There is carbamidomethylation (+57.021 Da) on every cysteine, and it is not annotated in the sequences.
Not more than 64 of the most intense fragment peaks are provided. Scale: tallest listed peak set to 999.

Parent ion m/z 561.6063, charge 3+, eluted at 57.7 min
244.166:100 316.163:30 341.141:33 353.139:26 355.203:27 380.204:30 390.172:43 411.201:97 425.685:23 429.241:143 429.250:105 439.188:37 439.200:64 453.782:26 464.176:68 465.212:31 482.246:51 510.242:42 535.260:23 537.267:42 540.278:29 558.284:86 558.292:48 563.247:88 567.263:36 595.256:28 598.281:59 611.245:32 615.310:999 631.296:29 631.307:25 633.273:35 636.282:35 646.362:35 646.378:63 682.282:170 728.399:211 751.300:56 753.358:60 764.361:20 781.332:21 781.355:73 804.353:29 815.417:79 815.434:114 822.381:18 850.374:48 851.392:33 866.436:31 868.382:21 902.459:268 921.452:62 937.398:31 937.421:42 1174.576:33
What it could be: no confident match
Observed mass: 1681.797 Da

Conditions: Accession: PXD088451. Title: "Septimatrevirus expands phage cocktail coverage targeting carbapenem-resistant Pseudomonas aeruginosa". Enzyme used for proteolysis: trypsin. Spectra from timsTOF HT.